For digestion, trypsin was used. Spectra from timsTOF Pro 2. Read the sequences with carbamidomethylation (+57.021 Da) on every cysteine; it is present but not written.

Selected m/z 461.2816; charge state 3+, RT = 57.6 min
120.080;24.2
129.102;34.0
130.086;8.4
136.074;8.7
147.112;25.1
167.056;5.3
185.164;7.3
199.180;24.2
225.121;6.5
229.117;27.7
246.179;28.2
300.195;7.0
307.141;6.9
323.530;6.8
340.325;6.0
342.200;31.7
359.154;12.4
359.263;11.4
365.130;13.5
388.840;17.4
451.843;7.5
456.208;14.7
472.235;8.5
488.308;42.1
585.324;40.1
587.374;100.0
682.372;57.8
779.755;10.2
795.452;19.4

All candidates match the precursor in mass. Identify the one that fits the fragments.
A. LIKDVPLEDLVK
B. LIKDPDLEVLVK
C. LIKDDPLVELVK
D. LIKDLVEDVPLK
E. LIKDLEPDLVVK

(C)
Looking at matched b and y ions, we get 3 for A, 6 for B, 8 for C, 1 for D and 2 for E.

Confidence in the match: firm, 99%
Peak assignments: 587.37 is y5, 682.37 is b6, 488.31 is y4, 585.32 is b5, 129.10 is y1-18, 342.20 is internal LVE, 246.18 is y2, 229.12 is internal VE, 147.11 is y1, 199.18 is a2, 795.45 is b7, 456.21 is internal KDDP, 359.15 is internal KDD, 359.26 is y3, 472.24 is internal IKDD, 130.09 is y1-17